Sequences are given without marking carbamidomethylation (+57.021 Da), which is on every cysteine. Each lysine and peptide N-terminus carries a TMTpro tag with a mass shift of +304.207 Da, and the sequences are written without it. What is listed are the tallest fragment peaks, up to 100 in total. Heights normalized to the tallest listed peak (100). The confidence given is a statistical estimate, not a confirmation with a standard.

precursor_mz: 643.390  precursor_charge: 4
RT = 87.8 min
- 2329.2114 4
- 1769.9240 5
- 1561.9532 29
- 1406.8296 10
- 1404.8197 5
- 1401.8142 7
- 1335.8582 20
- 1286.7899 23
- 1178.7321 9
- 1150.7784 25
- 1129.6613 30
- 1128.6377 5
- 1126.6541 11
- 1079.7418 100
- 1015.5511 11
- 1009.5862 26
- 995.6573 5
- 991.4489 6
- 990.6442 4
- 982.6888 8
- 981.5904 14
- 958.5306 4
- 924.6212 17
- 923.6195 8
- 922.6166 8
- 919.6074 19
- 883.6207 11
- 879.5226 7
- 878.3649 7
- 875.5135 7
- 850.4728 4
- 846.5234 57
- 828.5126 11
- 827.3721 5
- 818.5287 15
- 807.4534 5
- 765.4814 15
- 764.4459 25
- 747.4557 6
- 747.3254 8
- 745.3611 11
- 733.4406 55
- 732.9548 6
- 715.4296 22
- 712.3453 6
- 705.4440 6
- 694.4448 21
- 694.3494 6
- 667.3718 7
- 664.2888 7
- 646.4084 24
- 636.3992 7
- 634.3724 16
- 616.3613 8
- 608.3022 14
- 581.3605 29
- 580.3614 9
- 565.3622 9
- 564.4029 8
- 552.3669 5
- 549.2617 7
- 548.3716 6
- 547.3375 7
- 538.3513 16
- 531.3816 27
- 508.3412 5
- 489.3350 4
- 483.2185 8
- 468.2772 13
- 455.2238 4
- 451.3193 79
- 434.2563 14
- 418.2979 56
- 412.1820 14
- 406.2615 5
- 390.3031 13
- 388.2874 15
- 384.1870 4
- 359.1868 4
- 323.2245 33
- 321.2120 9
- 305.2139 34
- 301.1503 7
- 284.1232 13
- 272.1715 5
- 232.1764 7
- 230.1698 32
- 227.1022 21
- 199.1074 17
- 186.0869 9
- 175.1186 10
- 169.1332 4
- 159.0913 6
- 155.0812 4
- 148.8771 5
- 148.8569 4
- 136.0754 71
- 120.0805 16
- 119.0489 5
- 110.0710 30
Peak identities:
451.3193  y1
883.6207  y2
982.6888  y3
1079.7418  y4
1150.7784  y5
1335.8582  y7
732.9548  y8 2+
1561.9532  y9
418.2979  b1
531.3816  b2
646.4084  b3
733.4406  b4
846.5234  b5
1009.5862  b6
715.4296  b4-H2O
828.5126  b5-H2O
390.3031  a1
705.4440  a4
818.5287  a5
981.5904  a6
186.0869  GQ internal
199.1074  PE-CO internal
227.1022  PE internal
284.1232  PEG internal
412.1820  PEGQ internal
483.2185  PEGQA internal
136.0754  imm(Y)
305.2139  whole tag
Assignment: LIN[+0.9840]SLYPEGQAPVKK (confidence 99%)
Modified residues: deamidation on N3; Calculated monoisotopic mass: 2569.5301 Da; Intensity explained: 52%; Bonds covered: 13 of 14; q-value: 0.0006; Source protein: Transgelin-2 (Tagln2, Q9WVA4); Protein positions: 65-79; Protein's organism: Mus musculus; Stretches of unproven order: G9-Q10

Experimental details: Derived from Mus musculus. Protein cleavage by trypsin. Spectrometer: Orbitrap Fusion Lumos.